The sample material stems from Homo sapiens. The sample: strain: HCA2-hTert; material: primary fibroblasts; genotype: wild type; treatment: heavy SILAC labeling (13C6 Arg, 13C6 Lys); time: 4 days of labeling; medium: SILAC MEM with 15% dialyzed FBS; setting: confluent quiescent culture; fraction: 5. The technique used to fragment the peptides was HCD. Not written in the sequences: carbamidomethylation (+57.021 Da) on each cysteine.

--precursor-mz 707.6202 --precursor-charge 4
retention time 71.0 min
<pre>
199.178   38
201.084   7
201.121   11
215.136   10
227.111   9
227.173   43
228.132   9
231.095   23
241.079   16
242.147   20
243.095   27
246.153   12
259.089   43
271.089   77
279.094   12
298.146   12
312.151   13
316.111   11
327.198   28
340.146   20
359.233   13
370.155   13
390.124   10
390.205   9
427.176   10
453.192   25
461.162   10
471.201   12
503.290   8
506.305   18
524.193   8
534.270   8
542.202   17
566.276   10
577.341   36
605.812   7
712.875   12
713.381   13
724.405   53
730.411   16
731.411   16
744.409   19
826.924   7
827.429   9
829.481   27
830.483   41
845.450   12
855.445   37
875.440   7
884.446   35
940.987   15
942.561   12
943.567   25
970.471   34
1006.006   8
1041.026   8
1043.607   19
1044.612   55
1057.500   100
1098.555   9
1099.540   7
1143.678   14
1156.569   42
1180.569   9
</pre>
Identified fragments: 199.18 (a2) | 227.11 (y2) | 227.17 (b2) | 242.15 (internal-VAA) | 298.15 (y3) | 316.11 (internal-DAE) | 534.27 (y5) | 605.81 (y11^2) | 712.88 (y13^2) | 713.38 (y13^2 iso1) | 744.41 (y7) | 826.92 (y15^2) | 827.43 (y8-H2O) | 845.45 (y8) | 875.44 (y16-H2O^2) | 884.45 (y16^2) | 940.99 (y17^2) | 1041.03 (y19^2) | 1156.57 (b10-H2O)
Call: LLLQYDAEIDDITLDHLTPLHVAAH with an M+1 precursor, probable
Modifications: none
Molecular formula: C128H200N32O40
Monoisotopic mass: 2825.4600 Da
Share of listed intensity explained: 25%
Bonds covered: 12 of 24
Organism: Homo sapiens
Order not shown by the fragments: L3-D6, A7-E8, D11-I12, T13-L14, D15-L17, P19-L20, H21-V22, A24-H25